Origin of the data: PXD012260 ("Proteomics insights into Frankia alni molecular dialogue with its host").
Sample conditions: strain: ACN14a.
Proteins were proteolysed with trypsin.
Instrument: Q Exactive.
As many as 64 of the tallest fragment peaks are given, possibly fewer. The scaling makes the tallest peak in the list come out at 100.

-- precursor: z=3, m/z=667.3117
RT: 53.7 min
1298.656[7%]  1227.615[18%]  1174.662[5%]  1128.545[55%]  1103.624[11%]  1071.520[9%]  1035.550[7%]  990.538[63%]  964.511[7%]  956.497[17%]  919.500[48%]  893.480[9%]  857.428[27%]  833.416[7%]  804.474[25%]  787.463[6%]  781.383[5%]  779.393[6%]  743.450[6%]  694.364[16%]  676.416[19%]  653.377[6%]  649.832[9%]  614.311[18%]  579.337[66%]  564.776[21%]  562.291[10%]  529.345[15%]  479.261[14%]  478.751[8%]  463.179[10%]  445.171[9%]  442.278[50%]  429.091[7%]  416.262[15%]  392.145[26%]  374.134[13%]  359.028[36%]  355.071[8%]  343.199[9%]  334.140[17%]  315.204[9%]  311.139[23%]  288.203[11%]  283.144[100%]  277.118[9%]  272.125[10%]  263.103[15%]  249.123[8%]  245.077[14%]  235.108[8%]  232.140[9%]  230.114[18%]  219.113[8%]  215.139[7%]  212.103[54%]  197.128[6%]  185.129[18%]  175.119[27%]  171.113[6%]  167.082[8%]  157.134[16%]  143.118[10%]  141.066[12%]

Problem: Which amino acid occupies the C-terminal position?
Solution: R, arginine.

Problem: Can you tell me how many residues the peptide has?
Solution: Peptide length = 17 residues.

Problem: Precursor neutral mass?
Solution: That works out to 1998.913 Da: (m/z − 1.00728) × 3.

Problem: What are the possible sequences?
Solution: YFEDFAVGDVYDHPLGR (firm, 99%)

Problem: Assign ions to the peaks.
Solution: 175.119: y(1); 232.140: y(2); 442.278: y(4); 579.337: y(5); 694.364: y(6); 857.428: y(7); 956.497: y(8); 478.751: y(8)(2+); 1071.520: y(9); 1128.545: y(10); 564.776: y(10)(2+); 1227.615: y(11); 614.311: y(11)(2+); 1298.656: y(12); 649.832: y(12)(2+); 311.139: b(2); 283.144: a(2); 143.118: internal AV-CO; 171.113: internal AV; 219.113: internal FA; 235.108: internal DF-CO; 245.077: internal ED; 249.123: internal FE-CO; 263.103: internal DF; 272.125: internal VGD; 277.118: internal FE; 334.140: internal DFA; 374.134: internal FED-H2O; 392.145: internal FED; 463.179: internal EDFA

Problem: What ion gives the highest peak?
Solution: Ion a(2) is the peak at m/z 283.144: the first 2 residues (YF), charge 1+, minus CO.